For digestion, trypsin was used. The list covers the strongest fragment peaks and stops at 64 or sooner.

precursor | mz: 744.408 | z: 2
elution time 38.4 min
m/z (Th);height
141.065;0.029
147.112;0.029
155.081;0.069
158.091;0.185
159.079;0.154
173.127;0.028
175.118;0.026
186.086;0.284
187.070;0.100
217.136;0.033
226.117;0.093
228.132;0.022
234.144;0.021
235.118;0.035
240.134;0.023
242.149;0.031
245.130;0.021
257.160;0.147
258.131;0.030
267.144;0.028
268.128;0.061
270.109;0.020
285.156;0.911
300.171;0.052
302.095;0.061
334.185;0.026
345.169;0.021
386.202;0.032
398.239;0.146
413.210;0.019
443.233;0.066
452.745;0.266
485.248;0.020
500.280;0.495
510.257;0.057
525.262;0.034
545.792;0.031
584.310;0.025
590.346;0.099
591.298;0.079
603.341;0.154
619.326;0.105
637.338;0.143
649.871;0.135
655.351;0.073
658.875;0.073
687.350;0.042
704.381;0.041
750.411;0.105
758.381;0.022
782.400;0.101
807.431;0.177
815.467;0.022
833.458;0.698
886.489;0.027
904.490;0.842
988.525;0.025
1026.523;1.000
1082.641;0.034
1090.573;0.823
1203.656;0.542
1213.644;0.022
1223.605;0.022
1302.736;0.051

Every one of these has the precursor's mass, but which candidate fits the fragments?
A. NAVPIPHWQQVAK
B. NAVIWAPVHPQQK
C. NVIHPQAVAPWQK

Candidate B: NAVIWAPVHPQQK. For the b and y ions, the match counts are 5 for A, 17 for B and 2 for C.

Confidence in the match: very high
Annotation:
147.11 y1
158.09 a2
186.09 b2
226.12 internal-PQ
235.12 internal-HP
257.16 a3
267.14 b3-H2O
268.13 b3-NH3
285.16 b3
300.17 internal-IW
334.19 internal-PVH
386.20 y3-NH3
398.24 b4
452.75 y8²⁺
500.28 y4
545.79 y9²⁺
584.31 b5
637.34 y5
655.35 b6
687.35 internal-PVHPQQ
833.46 y7
904.49 y8
988.53 b9
1090.57 y9
1203.66 y10
1213.64 b11
1302.74 y11